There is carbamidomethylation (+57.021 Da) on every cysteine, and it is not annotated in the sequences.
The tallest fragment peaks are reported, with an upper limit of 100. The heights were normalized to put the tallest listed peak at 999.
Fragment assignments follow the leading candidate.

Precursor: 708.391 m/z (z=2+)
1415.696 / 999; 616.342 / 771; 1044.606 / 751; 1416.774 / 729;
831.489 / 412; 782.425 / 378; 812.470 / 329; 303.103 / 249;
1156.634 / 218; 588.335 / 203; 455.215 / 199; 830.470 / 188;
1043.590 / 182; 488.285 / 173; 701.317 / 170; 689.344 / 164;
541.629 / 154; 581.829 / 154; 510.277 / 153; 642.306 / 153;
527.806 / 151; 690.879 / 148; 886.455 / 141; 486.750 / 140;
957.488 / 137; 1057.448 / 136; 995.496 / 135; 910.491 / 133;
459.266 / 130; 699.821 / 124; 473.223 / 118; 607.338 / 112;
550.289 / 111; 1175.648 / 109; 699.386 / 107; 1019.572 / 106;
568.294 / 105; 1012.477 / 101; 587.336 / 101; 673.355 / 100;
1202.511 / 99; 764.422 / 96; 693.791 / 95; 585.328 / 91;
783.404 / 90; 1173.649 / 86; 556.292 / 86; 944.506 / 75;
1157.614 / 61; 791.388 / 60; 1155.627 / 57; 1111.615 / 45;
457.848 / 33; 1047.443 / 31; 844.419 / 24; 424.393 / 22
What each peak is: 455.215: b4-18; 473.223: b4; 488.285: y5; 568.294: b5-18; 587.336: y10(2+); 616.342: y6; 699.386: prec-18(2+); 782.425: b6-18; 783.404: b6-17; 830.470: y7; 910.491: b7-18; 1044.606: y9; 1155.627: y10-18; 1156.634: y10-17; 1173.649: y10
Peptide candidates: {"EIETLK(+86.04)QAAAQK": "strong"}
Modified residues: hydroxyisobutyrylation on K6
Chemical formula: C61H106N16O22
Explained intensity: 34%
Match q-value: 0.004
Source protein: CAP-Gly domain-containing linker protein 1 (Clip1, Q922J3)
Residues: 1110-1121
Organism: Mus musculus

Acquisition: Derived from Mus musculus. Sample details: material: kidney. Proteins were cut into peptides with trypsin. The measurements were made on timsTOF Pro. The peak lists were processed by MaxQuant, which moves fragments of known charge to their 1+ m/z.